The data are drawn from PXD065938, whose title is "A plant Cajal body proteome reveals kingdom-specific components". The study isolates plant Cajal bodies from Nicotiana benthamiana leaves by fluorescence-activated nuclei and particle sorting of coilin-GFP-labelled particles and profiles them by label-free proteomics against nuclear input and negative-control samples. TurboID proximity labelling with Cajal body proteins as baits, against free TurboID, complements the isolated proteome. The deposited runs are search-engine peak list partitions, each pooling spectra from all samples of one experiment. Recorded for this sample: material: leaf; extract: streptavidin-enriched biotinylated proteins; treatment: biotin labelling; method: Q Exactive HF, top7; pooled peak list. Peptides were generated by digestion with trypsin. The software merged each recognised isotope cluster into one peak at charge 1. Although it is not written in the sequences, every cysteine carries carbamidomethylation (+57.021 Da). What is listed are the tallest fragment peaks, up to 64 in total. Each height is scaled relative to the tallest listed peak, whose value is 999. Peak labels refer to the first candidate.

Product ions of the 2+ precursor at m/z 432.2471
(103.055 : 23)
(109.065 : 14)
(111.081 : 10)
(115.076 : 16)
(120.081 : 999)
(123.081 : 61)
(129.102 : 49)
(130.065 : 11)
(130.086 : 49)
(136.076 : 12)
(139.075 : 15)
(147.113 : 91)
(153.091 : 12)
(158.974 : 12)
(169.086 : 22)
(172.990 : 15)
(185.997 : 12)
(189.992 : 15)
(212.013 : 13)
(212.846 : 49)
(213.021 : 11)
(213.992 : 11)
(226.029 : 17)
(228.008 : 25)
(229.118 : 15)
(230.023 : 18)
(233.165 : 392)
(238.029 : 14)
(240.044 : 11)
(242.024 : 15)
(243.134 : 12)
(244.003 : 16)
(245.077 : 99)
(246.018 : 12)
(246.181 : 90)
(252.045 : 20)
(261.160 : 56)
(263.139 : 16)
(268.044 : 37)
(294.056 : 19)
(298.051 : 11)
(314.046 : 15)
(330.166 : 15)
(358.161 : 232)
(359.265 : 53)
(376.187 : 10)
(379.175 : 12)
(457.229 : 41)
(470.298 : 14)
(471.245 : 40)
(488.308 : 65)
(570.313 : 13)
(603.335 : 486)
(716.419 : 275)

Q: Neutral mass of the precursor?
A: By the relation M = (m/z − 1.00728) × 2, M is 862.480 Da.

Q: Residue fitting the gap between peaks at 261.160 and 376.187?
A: The observed gap, 115.027, agrees with the residue mass of aspartate (D), 115.027.

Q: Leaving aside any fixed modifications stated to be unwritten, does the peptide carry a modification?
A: Nope.

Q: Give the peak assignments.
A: 147.113 is y1, 246.181 is y2, 359.265 is y3, 488.308 is y4, 603.335 is y5, 716.419 is y6, 261.160 is b2, 376.187 is b3, 129.102 is y1-H2O, 130.086 is y1-NH3, 470.298 is y4-H2O, 233.165 is a2, 229.118 is internal LD, 243.134 is internal EL, 245.077 is internal DE, 358.161 is internal LDE, 457.229 is internal DELV, 471.245 is internal LDEL, 120.081 is imm. F

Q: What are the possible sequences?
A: FLDELVK
Chance of being right: 99%